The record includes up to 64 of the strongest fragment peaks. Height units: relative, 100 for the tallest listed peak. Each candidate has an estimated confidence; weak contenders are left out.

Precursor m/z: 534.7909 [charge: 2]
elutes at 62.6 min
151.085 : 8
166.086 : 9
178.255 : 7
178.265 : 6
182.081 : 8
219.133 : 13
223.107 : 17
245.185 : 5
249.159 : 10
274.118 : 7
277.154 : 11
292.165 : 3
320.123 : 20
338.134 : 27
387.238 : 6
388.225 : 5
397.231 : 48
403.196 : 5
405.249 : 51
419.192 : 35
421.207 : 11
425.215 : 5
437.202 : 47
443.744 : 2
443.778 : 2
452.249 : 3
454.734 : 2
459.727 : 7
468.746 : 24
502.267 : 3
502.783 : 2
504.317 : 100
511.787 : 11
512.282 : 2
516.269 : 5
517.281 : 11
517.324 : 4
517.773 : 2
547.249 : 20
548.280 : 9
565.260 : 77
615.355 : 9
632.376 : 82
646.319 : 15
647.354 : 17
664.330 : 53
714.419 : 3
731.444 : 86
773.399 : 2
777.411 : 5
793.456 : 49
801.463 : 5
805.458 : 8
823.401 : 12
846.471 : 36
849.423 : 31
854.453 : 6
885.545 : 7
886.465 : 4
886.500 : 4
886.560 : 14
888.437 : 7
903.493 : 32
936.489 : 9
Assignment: YIKVGSASPF
Match confidence: 80%
Other candidates: YKLSLNPSF, probability 15%
Another sequence also explains some of the peaks.
Measured neutral mass: 1067.567 Da
Labelled peaks (best match): 166.086 is y1; 249.159 is a2; 277.154 is b2; 387.238 is b3-H2O; 388.225 is b3-NH3; 403.196 is y4-H2O; 405.249 is b3; 421.207 is y4; 452.249 is b9++; 504.317 is b4; 547.249 is y6-H2O; 565.260 is y6; 646.319 is y7-H2O; 664.330 is y7; 886.465 is b9-NH3; 903.493 is b9

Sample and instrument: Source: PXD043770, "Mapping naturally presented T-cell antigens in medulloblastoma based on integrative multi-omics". This one is from Homo sapiens. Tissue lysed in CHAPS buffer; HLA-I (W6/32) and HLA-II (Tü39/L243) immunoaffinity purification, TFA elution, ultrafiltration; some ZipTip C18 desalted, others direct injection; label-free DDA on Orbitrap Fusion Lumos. Enzyme: none (no digestion step). The instrument in this experiment was Orbitrap Fusion Lumos; ions were fragmented by CID.